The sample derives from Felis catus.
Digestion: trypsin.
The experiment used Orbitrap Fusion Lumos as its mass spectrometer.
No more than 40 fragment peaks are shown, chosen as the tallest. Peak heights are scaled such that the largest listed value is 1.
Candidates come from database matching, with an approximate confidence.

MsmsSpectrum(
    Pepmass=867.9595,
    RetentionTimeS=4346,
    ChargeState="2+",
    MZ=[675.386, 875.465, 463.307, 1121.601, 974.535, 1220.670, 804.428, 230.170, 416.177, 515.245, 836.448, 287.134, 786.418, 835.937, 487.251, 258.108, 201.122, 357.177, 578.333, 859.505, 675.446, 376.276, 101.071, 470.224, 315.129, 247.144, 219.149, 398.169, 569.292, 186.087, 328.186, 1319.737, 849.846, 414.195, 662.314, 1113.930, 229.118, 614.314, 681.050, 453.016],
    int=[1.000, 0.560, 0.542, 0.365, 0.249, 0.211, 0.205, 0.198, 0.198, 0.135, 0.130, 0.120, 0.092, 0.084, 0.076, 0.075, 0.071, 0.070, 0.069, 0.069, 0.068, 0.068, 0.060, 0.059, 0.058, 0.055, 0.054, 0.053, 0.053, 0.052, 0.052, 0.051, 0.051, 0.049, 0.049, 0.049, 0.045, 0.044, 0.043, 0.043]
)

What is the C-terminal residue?
The residue is lysine (K).

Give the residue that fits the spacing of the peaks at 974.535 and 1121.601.
The step is 147.066; phenylalanine (F) has residue mass 147.068 and matches it.

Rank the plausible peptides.
* TGQEVVFVAEPDSK(tmt) - 99%

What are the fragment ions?
376.276 is y1, 463.307 is y2, 578.333 is y3, 675.386 is y4, 804.428 is y5, 875.465 is y6, 974.535 is y7, 1121.601 is y8, 1220.670 is y9, 1319.737 is y10, 287.134 is b3, 416.177 is b4, 515.245 is b5, 614.314 is b6, 786.418 is y5-H2O, 398.169 is b4-H2O, 487.251 is a5, 186.087 is internal GQ, 201.122 is internal EV-CO, 219.149 is internal VF-CO, 229.118 is internal EV, 247.144 is internal VF, 258.108 is internal QE, 315.129 is internal GQE, 328.186 is internal EVV, 357.177 is internal QEV, 414.195 is internal GQEV, 101.071 is imm. Q, 230.170 is whole tag

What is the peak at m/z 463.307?
For m/z 463.307, the assignment is y2: the last 2 residues (SK), charge 1+.

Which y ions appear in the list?
y1, y2, y3, y4, y5, y6, y7, y8, y9 and y10.